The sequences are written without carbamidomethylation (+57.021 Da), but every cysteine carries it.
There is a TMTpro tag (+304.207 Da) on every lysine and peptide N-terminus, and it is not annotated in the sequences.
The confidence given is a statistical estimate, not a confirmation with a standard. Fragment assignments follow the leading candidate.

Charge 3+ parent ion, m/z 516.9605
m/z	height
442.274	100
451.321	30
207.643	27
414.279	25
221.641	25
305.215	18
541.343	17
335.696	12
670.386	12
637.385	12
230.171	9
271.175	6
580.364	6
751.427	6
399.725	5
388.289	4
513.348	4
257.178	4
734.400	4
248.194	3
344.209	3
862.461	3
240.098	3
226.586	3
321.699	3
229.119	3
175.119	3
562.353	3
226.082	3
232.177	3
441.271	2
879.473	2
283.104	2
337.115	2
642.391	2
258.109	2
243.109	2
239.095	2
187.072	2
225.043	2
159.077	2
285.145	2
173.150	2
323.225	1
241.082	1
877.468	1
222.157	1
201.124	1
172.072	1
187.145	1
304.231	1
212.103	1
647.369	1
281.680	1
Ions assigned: 451.321 (y1 +K); 580.364 (y2 +E); 637.385 (y3 +G); 751.427 (y4 +N); 442.274 (b1 +H); 221.641 (b1++); 541.343 (b2 +V); 271.175 (b2++); 670.386 (b3 +E); 335.696 (b3++); 399.725 (b4++ +Q); 562.353 (y2-H2O); 281.680 (y2-H2O++); 734.400 (y4-NH3); 862.461 (y5-NH3); 414.279 (a1); 513.348 (a2); 642.391 (a3); 159.077 (int(GE-CO)); 172.072 (int(NG)); 187.072 (int(GE)); 201.124 (int(VE-CO)); 229.119 (int(VE)); 240.098 (int(EQ-H2O)); 243.109 (int(QN)); 258.109 (int(EQ)); 305.215 (intact tag)
Candidate: HVEQNGEK, 99%
Molecular formula: C54[13C]14H111N15[15N]4O21
Calculated monoisotopic mass: 1547.8553 Da
Matched intensity: 77%
Cleavages seen: 7 of 7
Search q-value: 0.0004
Protein match: Sorting nexin-27 (Snx27, Q8K4V4)
Taxon: Rattus norvegicus
Precursor neutral mass: 1547.860 Da
Order not fixed by the main ion series: none

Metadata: The sample comes from Rattus norvegicus. Sample details: material: whole brain. The protease here was trypsin. Fragmentation by HCD; spectra measured on Orbitrap Fusion.